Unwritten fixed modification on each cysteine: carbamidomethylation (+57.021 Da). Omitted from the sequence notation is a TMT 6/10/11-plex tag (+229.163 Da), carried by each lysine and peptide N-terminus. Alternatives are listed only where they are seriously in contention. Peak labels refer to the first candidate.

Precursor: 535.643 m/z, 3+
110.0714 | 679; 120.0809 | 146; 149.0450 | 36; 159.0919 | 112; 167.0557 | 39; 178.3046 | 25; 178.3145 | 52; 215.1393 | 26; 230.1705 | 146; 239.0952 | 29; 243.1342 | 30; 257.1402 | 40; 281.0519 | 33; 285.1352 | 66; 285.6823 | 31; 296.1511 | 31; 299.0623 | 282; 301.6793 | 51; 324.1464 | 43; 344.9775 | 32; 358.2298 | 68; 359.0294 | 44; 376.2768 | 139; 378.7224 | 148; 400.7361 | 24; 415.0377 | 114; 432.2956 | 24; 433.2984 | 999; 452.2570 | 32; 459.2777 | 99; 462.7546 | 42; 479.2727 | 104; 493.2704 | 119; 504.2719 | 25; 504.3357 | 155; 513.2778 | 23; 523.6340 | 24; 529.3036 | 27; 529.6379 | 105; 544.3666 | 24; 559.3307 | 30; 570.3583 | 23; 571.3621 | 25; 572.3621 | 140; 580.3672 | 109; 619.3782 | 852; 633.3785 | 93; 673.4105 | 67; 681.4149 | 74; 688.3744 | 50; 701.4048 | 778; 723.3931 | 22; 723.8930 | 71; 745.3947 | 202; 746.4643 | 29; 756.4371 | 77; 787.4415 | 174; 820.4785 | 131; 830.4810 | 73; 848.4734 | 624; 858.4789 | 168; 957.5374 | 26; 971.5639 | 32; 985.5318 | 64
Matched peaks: 110.0714 (imm. H), 120.0809 (imm. F), 159.0919 (imm. W), 215.1393 (int. TL), 230.1705 (whole tag), 243.1342 (int. LE), 257.1402 (int. FH-28), 285.1352 (int. FH), 296.1511 (int. HW-28), 301.6793 (y3-17(2+)), 324.1464 (int. HW), 358.2298 (b1), 376.2768 (y1), 378.7224 (y4(2+)), 433.2984 (y2), 452.2570 (y5(2+)), 459.2777 (b2), 493.2704 (b6(2+)), 529.3036 (precursor-18(3+)), 529.6379 (precursor-18(3+)+i), 544.3666 (a3), 572.3621 (b3), 619.3782 (y3), 673.4105 (a4), 701.4048 (b4), 756.4371 (y4), 820.4785 (a5), 848.4734 (b5), 957.5374 (a6), 985.5318 (b6)
What it could be:
#1 QTLEFHWGK with an M+1 precursor	90%
PTMs: only the fixed ones; Calculated monoisotopic mass: 1602.8924 Da
Another precursor seems to contribute: LSELDHTFGK, charge 3, m/z 535.64; its peaks: 559.3307 (b3), 580.3672 (y3), 681.4149 (y4), 787.4415 (b5)

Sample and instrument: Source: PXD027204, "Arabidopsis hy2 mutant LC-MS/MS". The sample was sourced from Arabidopsis thaliana. Conditions of this sample: strain: Col-4; material: seedlings; genotype: wild type; medium: half-strength Murashige and Skoog, 1% sucrose, agar; fraction: 5. The enzyme used for digestion was trypsin. Tandem mass spectra were obtained on Orbitrap Fusion Lumos by means of HCD fragmentation.